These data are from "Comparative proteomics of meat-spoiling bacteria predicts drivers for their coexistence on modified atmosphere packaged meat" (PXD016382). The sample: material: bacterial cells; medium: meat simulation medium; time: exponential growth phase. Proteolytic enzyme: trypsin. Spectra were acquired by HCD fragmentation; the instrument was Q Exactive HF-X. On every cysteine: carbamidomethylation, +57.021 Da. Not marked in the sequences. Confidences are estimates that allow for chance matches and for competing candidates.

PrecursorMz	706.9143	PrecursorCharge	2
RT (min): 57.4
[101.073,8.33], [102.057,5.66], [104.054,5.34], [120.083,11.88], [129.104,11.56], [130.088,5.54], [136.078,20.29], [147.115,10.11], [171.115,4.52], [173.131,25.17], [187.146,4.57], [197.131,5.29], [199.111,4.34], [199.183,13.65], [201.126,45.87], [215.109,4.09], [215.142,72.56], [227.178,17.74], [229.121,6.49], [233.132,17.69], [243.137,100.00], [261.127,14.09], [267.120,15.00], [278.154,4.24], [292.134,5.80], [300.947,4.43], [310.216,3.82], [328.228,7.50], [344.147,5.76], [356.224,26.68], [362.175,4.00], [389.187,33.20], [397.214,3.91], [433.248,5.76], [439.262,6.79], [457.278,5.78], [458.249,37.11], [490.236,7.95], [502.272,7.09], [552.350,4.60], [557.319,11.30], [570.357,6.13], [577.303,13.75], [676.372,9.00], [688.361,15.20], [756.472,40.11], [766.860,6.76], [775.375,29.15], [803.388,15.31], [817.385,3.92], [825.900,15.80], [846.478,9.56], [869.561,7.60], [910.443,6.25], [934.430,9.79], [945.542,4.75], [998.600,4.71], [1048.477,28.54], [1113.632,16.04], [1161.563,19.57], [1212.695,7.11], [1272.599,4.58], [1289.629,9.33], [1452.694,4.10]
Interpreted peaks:
y1 +K 147.115
y4 +QGT 433.248
y7 +PLI 756.472
y8 +L 869.561
y9 +E 998.600
y10 +D 1113.632
y10²⁺ 557.319
y11 +V 1212.695
b2 +SL 201.126
y1-H2O 129.104
y1-NH3 130.088
b4-H2O 397.214
a2 173.131
imm. Q 101.073
imm. E 102.057
Top hit: SLVDELPLIQGTK (high)
Modified residues: none
Precursor mass error: +15.4 ppm
Share of listed intensity explained: 23%
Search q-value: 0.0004
Order not shown by the fragments: S1-L2, P7-I9, Q10-T12